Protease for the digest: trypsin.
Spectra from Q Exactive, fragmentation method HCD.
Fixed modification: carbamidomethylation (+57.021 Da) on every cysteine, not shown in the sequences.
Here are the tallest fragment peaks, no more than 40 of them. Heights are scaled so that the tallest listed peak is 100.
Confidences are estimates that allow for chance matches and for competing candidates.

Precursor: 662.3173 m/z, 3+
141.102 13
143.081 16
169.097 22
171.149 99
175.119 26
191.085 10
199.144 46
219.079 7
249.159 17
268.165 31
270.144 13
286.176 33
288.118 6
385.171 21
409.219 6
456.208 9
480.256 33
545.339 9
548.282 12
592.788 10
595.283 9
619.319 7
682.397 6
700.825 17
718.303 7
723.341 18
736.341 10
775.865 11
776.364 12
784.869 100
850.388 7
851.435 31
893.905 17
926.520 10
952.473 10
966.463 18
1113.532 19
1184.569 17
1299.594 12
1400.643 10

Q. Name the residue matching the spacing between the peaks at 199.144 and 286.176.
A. The gap is 87.032, which matches serine (S), residue mass 87.032.

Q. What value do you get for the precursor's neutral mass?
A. 1983.930 Da, obtained as 3 × (m/z − 1.00728).

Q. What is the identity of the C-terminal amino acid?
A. That is arginine (R).

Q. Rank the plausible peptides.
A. VVSMPATDAFDKQDAAYR
How sure: near certain

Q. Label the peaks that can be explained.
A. 784.869 y14^2+, 171.149 a2, 199.144 b2, 286.176 b3, 480.256 y4, 268.165 b3-H2O, 851.435 y7, 175.119 y1, 169.097 PA internal, 385.171 PATD internal, 1113.532 y9, 966.463 y8, 723.341 y6, 1184.569 y10, 893.905 y16^2+, 700.825 y12^2+, 143.081 AA internal, 270.144 PAT internal, 141.102 PA-CO internal, 1299.594 y11, 776.364 y14-NH3^2+, 775.865 y14-H2O^2+, 191.085 SM-CO internal, 736.341 y13^2+, 1400.643 y12, 592.788 y10^2+, 595.283 y5, 456.208 PATDA internal, 850.388 y15^2+, 219.079 SM internal, 288.118 ATD internal, 409.219 y3